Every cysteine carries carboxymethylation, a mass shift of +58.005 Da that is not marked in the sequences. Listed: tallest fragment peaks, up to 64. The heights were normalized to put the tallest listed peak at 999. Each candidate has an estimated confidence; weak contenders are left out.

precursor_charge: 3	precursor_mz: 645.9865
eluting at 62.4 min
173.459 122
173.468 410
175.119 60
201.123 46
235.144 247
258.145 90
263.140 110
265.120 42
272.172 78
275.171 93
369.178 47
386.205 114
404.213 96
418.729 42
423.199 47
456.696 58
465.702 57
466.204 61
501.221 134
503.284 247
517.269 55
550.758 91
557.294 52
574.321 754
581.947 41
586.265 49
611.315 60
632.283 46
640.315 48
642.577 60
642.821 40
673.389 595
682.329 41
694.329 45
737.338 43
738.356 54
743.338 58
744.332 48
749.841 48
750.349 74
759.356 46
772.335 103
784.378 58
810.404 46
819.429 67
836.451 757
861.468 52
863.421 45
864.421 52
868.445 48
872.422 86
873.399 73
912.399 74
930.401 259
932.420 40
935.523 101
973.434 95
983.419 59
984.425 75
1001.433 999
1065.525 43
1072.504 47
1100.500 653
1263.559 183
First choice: DGLHYGETGAVYVAVEQK (99%)
Theoretical neutral mass: 1934.9374 Da | Precursor mass error: +0.1 ppm | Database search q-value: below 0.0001 | Neutral mass: 1934.938 Da | Residues whose order the peaks leave open: D1-H4, G6-E7, T8-G9, Q17-K18
Identified fragments: 1001.433: b10; 836.451: y7; 574.321: y5; 1100.500: b11; 673.389: y6; 930.401: b9; 235.144: VY-CO internal; 503.284: y4; 1263.559: b12; 501.221: b10++; 386.205: y3-H2O; 263.140: VY internal; 772.335: b7; 935.523: y8; 404.213: y3; 973.434: a10; 275.171: y2; 550.758: b11++; 258.145: a3; 912.399: b9-H2O; 819.429: y7-NH3; 466.204: b9++ M+1; 983.419: b10-H2O; 456.696: b9-H2O++; 465.702: b9++; 557.294: y5-NH3; 586.265: b5; 640.315: precursor-NH3+++; 744.332: a7; 423.199: b4; 1072.504: a11; 632.283: b12++; 418.729: y7++

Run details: Biological source: Sus scrofa. Experimental condition: material: vocal fold; treatment: decellularized. The peptides come from proteins digested with trypsin. The instrument used was Orbitrap Fusion.